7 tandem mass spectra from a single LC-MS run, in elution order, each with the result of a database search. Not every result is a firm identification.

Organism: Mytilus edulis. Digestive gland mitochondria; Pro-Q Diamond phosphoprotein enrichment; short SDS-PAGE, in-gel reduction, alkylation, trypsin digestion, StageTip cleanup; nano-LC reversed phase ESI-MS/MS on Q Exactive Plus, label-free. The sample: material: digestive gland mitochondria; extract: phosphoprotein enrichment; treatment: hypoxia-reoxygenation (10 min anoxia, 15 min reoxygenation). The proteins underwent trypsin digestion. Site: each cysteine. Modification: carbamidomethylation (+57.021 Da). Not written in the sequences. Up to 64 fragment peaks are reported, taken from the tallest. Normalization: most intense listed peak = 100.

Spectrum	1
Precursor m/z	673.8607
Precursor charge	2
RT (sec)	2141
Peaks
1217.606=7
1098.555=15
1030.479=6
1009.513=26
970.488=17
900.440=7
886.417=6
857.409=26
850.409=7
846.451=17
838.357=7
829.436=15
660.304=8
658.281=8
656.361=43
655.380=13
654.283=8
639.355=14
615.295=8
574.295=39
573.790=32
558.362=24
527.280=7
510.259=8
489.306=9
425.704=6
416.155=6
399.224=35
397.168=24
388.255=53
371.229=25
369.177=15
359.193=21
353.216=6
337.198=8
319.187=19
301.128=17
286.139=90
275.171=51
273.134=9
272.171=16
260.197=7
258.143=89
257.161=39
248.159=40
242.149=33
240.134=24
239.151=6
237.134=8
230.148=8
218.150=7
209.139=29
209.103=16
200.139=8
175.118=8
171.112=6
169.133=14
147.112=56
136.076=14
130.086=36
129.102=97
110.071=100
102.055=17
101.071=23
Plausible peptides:
1. KAHYDLEIQTK with an M+1 precursor (prob. 99%)
Bond coverage: 9 of 10
Order not shown by the fragments: L6-E7
Fragment matches:
101.071: imm Q
102.055: imm E
110.071: imm H
129.102: y1-H2O
130.086: y1-NH3
136.076: imm Y
147.112: y1
200.139: b2
230.148: y2-H2O
248.159: y2
319.187: b3-H2O
337.198: b3
359.193: y3-NH3
416.155: int HYD
489.306: y4
573.790: y9++
574.295: y9++ M+1
615.295: b5
829.436: y7-NH3
846.451: y7
857.409: b7
970.488: b8
1009.513: y8
1098.555: b9
1217.606: y10

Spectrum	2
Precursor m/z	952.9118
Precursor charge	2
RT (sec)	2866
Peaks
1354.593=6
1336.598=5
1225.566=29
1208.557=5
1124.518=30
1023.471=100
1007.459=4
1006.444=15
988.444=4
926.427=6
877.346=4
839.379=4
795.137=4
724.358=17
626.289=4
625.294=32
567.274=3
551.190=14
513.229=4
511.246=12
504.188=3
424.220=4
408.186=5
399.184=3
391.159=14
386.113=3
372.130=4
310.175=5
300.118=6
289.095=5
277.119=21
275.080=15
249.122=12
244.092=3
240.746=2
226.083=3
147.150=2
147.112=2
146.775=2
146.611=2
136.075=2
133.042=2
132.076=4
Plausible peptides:
1. FENCQTTPSDVNSNYK with an M+1 precursor (prob. 98%)
Bond coverage: 14 of 15
Order not shown by the fragments: F1-E2
Fragment matches:
133.042: imm C(cam)
136.075: imm Y
147.112: y1
226.083: int EN-H2O
244.092: int EN
249.122: a2
275.080: int NC
277.119: b2
289.095: int CQ
300.118: int PSD
310.175: y2
391.159: b3
399.184: int PSDV
424.220: y3
504.188: int NCQT
511.246: y4
513.229: int PSDVN
551.190: b4
625.294: y5
724.358: y6
839.379: y7
926.427: y8
1006.444: y9-NH3
1023.471: y9
1124.518: y10
1208.557: y11-NH3
1225.566: y11
1336.598: y12-NH3

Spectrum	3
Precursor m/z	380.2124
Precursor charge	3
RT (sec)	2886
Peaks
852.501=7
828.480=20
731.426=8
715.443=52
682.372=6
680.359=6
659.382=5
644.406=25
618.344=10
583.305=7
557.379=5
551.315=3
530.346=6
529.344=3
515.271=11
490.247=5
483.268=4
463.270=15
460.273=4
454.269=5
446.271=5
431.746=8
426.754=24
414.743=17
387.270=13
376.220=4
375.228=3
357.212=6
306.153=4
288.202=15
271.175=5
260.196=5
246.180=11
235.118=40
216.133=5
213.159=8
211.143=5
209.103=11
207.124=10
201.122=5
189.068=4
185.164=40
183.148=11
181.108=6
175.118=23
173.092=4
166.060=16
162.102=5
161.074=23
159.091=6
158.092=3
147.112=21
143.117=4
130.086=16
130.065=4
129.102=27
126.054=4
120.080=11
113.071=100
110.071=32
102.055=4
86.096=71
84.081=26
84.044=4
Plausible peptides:
1. GMPHASGLVIR with an M+1 precursor (prob. 99%)
Bond coverage: 8 of 10
Order not shown by the fragments: G1-M2, G7-L8
Fragment matches:
86.096: imm L/I
110.071: imm H
158.092: y1-NH3
161.074: a2
175.118: y1
189.068: b2
271.175: y2-NH3
288.202: y2
306.153: int PHA
357.212: int SGLV
387.270: y3
426.754: y8++
557.379: y5
644.406: y6
715.443: y7
852.501: y8

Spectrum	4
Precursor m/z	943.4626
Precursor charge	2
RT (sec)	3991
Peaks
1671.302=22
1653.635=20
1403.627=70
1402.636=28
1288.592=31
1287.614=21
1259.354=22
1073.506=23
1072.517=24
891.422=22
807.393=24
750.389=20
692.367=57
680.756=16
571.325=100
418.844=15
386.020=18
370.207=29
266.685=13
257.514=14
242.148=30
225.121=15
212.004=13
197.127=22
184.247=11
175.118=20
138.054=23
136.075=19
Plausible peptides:
1. LQQIDSQQHDMLSSVR with an M+1 precursor (prob. 90%)
2. LQQIDSQ(deam)QHDMLSSVR (prob. 5%)
Bond coverage: 8 of 15
Order not shown by the fragments: L1-Q2, S6-Q7, Q8-H9, M11-V15
Fragment matches, taking the likeliest candidate:
175.118: y1
225.121: b2-NH3
242.148: b2
370.207: b3
692.367: y6
807.393: y7
1072.517: y9
1287.614: y11
1402.636: y12

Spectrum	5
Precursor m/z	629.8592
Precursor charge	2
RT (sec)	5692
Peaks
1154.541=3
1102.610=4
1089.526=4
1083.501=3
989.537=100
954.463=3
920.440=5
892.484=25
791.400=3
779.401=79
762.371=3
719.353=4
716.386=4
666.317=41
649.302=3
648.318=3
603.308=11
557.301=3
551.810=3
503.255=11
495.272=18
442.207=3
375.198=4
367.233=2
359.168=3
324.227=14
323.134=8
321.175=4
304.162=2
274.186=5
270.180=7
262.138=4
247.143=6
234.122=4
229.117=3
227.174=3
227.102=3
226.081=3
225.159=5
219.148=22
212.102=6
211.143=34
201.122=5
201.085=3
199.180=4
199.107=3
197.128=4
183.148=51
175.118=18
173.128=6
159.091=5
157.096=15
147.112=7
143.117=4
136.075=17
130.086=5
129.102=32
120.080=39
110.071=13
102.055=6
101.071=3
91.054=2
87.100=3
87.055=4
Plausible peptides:
1. GVLPILYQGE(me)R (prob. 80%)
2. other (prob. 20%)
Fragment matches:
101.071: imm Q
129.102: a2
136.075: imm Y
157.096: b2
175.118: y1
183.148: int LP-CO
199.180: int IL-CO
201.085: int GE(me)
211.143: int LP
227.174: int IL
270.180: b3
324.227: int LPI
367.233: b4
375.198: y3
495.272: y8++
503.255: y4
551.810: y9++
666.317: y5
762.371: y6-NH3
779.401: y6
892.484: y7
989.537: y8
1102.610: y9

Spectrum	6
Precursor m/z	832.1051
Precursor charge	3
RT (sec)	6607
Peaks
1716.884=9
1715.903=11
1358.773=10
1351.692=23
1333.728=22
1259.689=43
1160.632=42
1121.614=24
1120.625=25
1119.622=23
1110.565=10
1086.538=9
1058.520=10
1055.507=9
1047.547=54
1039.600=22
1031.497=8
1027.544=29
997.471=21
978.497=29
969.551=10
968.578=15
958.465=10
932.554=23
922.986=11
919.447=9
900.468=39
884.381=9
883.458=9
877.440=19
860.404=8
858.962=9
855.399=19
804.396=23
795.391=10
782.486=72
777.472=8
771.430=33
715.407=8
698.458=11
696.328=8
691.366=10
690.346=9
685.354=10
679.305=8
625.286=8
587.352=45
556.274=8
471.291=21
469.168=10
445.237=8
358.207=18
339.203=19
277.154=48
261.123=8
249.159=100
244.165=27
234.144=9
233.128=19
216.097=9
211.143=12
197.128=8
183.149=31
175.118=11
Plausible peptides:
1. IYYPLQGNDAVVLFEGEKVNPK with an M+1 precursor (prob. 98%)
Bond coverage: 12 of 21
Order not shown by the fragments: I1-Y2, P4-Q6, G7-D9, G16-V19, P21-K22
Fragment matches:
244.165: y2
249.159: a2
277.154: b2
339.203: int PLQ
358.207: y3
715.407: y13++
771.430: y7
883.458: y8-NH3
900.468: y8
1027.544: y19++
1047.547: y9
1160.632: y10
1259.689: y11
1358.773: y12
1715.903: y16

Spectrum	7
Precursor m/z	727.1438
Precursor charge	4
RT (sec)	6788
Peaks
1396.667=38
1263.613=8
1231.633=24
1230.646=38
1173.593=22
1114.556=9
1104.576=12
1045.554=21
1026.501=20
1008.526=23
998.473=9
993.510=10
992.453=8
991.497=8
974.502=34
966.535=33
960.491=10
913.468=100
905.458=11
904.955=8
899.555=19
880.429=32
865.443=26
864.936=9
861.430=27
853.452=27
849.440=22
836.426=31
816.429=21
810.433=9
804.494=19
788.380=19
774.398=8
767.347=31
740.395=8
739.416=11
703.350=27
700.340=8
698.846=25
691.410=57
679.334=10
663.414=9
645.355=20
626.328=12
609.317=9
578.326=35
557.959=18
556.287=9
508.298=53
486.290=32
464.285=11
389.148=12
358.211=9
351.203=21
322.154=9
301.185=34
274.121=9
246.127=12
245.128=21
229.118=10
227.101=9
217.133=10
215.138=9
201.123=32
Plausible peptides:
1. AGFPPGVINILPGPGSSIGQALSEHPHVR with an M+1 precursor (prob. 99%)
Bond coverage: 15 of 28
Order not shown by the fragments: A1-V7, P14-I18, P26-R29
Fragment matches:
351.203: int PPGV
464.285: int PPGVI
508.298: y4
557.959: y16+++
578.326: int PPGVIN
609.317: y18+++
626.328: b7
645.355: y5
739.416: b8
774.398: y6
836.426: y16++
853.452: b9
861.430: y7
864.936: y17++
865.443: y17++ M+1
904.955: y18-NH3++
905.458: y18-NH3++ M+1
913.468: y18++
966.535: b10
974.502: y8
1045.554: y9
1173.593: y10
1230.646: y11